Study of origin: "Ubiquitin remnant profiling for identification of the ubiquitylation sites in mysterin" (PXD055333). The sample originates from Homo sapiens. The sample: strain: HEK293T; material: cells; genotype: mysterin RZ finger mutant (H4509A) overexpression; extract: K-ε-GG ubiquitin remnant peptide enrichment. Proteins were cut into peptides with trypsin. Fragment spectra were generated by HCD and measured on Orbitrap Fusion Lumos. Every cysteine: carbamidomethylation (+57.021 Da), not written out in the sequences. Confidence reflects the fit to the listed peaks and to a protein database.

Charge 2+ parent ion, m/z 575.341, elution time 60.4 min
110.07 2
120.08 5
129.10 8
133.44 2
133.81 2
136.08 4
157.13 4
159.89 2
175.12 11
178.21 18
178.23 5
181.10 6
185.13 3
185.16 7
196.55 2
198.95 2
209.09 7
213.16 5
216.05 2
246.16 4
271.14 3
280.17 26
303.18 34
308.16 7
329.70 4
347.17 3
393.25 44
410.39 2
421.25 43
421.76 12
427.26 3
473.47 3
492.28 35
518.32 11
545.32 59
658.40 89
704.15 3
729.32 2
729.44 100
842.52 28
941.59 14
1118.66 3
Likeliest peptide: [-17.0265]-QPVLAIK[+114.0429]GAR (firm, 99%)
Formula: C51H88N16O14; Calculated monoisotopic mass: 1148.6666 Da; Bond coverage: 8 of 9; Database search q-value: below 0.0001; Source protein: Replication protein A 70 kDa DNA-binding subunit (RPA1, P27694); Organism: Homo sapiens; Measured neutral mass: 1148.667 Da; Residues the ladder does not order: Q1-P2
Peak assignments:
* 729.44 = y6
* 658.40 = y5
* 545.32 = y4
* 393.25 = a4
* 421.25 = b4
* 492.28 = b5
* 303.18 = y3
* 842.52 = y7
* 280.17 = a3
* 941.59 = y8
* 421.76 = y7 2+
* 175.12 = y1
* 185.16 = int VL-CO
* 209.09 = b2
* 308.16 = b3
* 181.10 = a2
* 213.16 = int VL
* 329.70 = y5 2+
* 157.13 = int LA-CO
* 246.16 = y2
* 427.26 = int AIK[+114.0429]
* 185.13 = int LA